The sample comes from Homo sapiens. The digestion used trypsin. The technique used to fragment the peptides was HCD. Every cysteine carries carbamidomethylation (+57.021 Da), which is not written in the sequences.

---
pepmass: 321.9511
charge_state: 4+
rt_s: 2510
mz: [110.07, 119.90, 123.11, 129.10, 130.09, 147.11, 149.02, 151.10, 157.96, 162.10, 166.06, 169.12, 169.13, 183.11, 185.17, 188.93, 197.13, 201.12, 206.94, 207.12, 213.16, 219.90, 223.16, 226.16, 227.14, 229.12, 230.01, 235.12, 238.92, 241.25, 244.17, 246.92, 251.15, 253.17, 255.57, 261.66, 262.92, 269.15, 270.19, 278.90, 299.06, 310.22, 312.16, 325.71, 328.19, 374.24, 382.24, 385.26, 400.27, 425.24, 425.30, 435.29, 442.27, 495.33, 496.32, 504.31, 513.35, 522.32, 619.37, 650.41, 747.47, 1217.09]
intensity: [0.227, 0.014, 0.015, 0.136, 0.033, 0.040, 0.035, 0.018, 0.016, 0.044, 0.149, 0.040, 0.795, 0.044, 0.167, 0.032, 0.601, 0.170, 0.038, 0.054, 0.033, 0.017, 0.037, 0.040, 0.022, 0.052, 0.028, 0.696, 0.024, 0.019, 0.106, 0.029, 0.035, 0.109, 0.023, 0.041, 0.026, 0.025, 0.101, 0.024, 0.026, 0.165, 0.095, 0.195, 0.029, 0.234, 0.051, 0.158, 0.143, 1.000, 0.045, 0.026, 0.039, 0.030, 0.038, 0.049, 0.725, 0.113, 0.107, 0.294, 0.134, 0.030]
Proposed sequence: PVLDIPHLRPK
Confidence: 0.99
PTMs: none
From protein: Ral GTPase-activating protein subunit alpha-2 (RALGAPA2, Q2PPJ7)
Location: 266-276
Organism: Homo sapiens
Measured neutral mass: 1283.775 Da
Fragment assignments:
Imm-H 110.07
y1-H2O 129.10
y1-NH3 130.09
y1 147.11
a2 169.13
int. VL-CO 185.17
b2 197.13
int. LD-CO 201.12
int. PH-CO 207.12
int. VL 213.16
int. HL-CO 223.16
y2-H2O 226.16
y2-NH3 227.14
int. LD 229.12
int. PH 235.12
y2 244.17
int. HL 251.15
int. LR 270.19
b3 310.22
y5++ 325.71
int. VLD 328.19
y6++ 374.24
y3 400.27
b4 425.24
y4-NH3 496.32
int. PHLR 504.31
y4 513.35
y5 650.41
y6 747.47